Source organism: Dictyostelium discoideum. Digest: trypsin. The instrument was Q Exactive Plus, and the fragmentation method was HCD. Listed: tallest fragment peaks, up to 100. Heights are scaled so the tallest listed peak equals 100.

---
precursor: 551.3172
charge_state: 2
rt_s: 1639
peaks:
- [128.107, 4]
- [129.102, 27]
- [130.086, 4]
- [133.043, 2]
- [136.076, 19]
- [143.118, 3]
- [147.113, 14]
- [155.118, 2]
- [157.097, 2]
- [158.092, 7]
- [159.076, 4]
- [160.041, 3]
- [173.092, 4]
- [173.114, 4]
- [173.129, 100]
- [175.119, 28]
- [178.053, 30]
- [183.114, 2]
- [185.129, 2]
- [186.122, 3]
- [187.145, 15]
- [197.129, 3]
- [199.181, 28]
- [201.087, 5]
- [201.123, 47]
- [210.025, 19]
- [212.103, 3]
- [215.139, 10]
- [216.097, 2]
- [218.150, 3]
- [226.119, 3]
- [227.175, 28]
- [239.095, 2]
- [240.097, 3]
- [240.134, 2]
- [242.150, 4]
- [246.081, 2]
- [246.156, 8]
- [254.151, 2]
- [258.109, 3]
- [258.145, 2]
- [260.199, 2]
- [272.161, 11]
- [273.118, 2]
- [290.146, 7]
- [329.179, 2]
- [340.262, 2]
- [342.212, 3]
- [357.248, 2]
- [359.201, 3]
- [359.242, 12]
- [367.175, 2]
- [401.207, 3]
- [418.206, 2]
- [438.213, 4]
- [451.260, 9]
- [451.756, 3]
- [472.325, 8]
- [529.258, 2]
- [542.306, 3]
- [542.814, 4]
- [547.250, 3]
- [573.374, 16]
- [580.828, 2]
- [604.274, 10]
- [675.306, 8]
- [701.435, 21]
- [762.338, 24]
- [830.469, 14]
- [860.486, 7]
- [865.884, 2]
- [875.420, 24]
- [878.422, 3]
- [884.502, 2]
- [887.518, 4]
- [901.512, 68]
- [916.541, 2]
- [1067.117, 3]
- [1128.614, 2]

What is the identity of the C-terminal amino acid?
The residue is arginine (R).

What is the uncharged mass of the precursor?
Mass (neutral) 1100.620 Da, computed as (m/z − 1.00728) × 2.

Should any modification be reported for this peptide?
No, none.

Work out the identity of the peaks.
158.092: y1-NH3; 173.092: int AE-CO; 173.129: a2; 175.119: y1; 183.114: b2-H2O; 185.129: int LA; 187.145: int TL-CO; 197.129: int TL-H2O; 199.181: int LL-CO; 201.087: int AE; 201.123: b2; 215.139: int TL; 227.175: int LL; 240.097: int EQ-H2O; 246.156: y2; 254.151: b3-H2O; 258.109: int EQ; 272.161: b3; 342.212: y3-NH3; 359.242: y3; 401.207: b4; 451.260: y8²⁺; 472.325: y4; 529.258: b5; 542.306: p-H2O²⁺; 573.374: y5; 701.435: y6; 830.469: y7; 901.512: y8

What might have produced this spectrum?
- TVAEQTLLAR (confident)

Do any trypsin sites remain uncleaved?
The peptide contains none.

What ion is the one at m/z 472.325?
m/z 472.325 corresponds to y4, i.e. the last 4 residues (LLAR), charge 1+.

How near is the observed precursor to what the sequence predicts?
Expected m/z 551.3168; deviation +0.8 ppm.